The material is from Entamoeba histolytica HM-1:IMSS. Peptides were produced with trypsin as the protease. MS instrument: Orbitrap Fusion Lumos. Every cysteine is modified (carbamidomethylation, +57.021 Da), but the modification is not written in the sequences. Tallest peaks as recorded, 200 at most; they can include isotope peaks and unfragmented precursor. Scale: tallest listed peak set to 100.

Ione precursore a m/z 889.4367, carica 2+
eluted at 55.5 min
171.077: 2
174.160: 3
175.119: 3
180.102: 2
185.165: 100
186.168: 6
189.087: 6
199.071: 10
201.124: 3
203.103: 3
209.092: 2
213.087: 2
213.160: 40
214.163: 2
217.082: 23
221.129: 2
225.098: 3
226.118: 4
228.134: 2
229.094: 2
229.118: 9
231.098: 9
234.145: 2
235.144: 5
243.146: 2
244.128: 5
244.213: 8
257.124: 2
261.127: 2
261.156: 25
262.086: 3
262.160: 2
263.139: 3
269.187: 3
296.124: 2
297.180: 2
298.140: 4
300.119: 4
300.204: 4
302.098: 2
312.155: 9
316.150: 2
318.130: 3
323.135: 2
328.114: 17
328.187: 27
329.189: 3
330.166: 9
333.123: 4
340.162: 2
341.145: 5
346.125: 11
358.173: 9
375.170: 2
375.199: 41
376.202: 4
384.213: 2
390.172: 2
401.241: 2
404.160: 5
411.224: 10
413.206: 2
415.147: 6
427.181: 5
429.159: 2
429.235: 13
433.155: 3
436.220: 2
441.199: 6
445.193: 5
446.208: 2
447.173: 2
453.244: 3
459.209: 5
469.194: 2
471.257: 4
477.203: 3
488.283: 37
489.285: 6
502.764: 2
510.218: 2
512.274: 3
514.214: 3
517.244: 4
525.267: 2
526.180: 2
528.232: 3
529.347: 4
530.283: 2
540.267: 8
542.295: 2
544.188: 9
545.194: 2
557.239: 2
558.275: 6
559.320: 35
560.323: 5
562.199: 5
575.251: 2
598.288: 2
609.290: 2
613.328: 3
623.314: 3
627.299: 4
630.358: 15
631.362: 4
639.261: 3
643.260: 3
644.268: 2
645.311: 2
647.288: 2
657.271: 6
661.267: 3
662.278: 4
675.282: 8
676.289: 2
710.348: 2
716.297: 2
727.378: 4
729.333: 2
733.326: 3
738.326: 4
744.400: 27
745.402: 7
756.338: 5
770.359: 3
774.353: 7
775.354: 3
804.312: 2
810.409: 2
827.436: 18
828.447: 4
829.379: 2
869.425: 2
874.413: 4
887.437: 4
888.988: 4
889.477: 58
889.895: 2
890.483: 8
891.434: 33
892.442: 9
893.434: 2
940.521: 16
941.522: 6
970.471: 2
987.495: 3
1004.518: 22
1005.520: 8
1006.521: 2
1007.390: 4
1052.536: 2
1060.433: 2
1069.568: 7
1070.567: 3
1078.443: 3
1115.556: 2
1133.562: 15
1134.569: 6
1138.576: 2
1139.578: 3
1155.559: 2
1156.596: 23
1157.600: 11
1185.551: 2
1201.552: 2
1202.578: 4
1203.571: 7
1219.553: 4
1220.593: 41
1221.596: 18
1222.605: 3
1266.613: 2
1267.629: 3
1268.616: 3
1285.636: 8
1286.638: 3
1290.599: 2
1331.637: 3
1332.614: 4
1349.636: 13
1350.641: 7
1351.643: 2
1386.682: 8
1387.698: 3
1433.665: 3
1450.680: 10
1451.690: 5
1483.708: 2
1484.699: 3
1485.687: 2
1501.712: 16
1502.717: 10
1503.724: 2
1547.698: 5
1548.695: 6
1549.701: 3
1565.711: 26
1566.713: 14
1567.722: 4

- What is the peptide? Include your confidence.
  VIDTESEIM(+15.99)NAALNNK
How sure: 0.99
Not ruled out: none

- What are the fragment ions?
  185.17 a2, 375.20 y3, 1220.59 y11, 213.16 b2, 488.28 y4, 559.32 y5, 891.43 y8, 744.40 y7, 328.19 b3, 1565.71 y14, 261.16 y2, 1156.60 y11-CH4SO, 217.08 internal DT, 1004.52 y9, 1221.60 y11 M+1, 827.44 y8-CH4SO, 328.11 internal DTE-H2O, 1501.71 y14-CH4SO, 940.52 y9-CH4SO, 630.36 y6, 1133.56 y10, 1566.71 y14 M+1, 429.24 b4, 1349.64 y12, 1157.60 y11-CH4SO M+1, 346.13 internal DTE, 199.07 internal DT-H2O, 1450.68 y13, 1502.72 y14-CH4SO M+1, 411.22 b4-H2O, 892.44 y8 M+1, 231.10 internal TE, 229.12 internal ID, 312.16 internal IDT-H2O, 330.17 internal IDT, 358.17 y3-NH3, 1005.52 y9 M+1, 540.27 b5-H2O, 1285.64 y12-CH4SO, 1386.68 y13-CH4SO, 774.35 b7, 1350.64 y12 M+1, 1069.57 y10-CH4SO, 745.40 y7 M+1, 1203.57 y11-NH3, 558.28 b5, 1134.57 y10 M+1, 186.17 a2 M+1, 1548.70 y14-NH3, 189.09 internal DT-CO, 489.29 y4 M+1, 941.52 y9-CH4SO M+1, 756.34 b7-H2O, 560.32 y5 M+1, 1451.69 y13 M+1, 1547.70 y14-H2O, 404.16 internal M(+15.99)NAA, 459.21 internal IDTE, 244.13 y2-NH3, 1219.55 b11, 627.30 b6-H2O, 727.38 y7-NH3, 333.12 internal M(+15.99)NA, 300.12 internal TES-H2O, 874.41 y8-NH3, 1202.58 y11-H2O, 376.20 y3 M+1, 1567.72 y14 M+2, 887.44 b8, 471.26 y4-NH3, 631.36 y6 M+1, 1332.61 y12-NH3, 433.16 internal DTES, 201.12 internal ID-CO, 1286.64 y12-CH4SO M+1, 1433.67 y13-NH3, 775.35 b7 M+1, 1331.64 y12-H2O, 318.13 internal TES, 987.50 y9-NH3, 203.10 internal TE-CO, 1070.57 y10-CH4SO M+1, 1222.61 y11 M+2, 329.19 b3 M+1, 262.09 internal M(+15.99)N, 613.33 y6-NH3, 477.20 internal SEIM(+15.99), 1549.70 y14-NH3 M+1, 869.43 b8-H2O, 542.30 y5-NH3, 257.12 internal NAA, 446.21 internal IM(+15.99)NA, 530.28 a5, 214.16 b2 M+1, 645.31 b6, 502.76 y9++, 228.13 internal LN, 229.09 internal NN, 261.13 internal IM(+15.99), 1351.64 y12 M+2, 213.09 internal TE-H2O, 375.17 internal IM(+15.99)N, 1503.72 y14-CH4SO M+2, 447.17 internal TESE, 1155.56 b11-CH4SO, 1115.56 y10-H2O, 1006.52 y9 M+2, 1290.60 b12, 390.17 internal EIM(+15.99), 401.24 a4, 262.16 y2 M+1, 243.15 y2-H2O, 970.47 b9-CH4SO

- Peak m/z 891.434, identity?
  What appears at m/z 891.434 is y8, namely the last 8 residues (MNAALNNK), charge 1+.

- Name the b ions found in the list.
  b2, b3, b4, b5, b6, b7, b8, b11 and b12.

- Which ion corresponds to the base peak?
  Ion: a2. m/z: 185.165. Corresponds to the first 2 residues (VI), charge 1+, minus CO.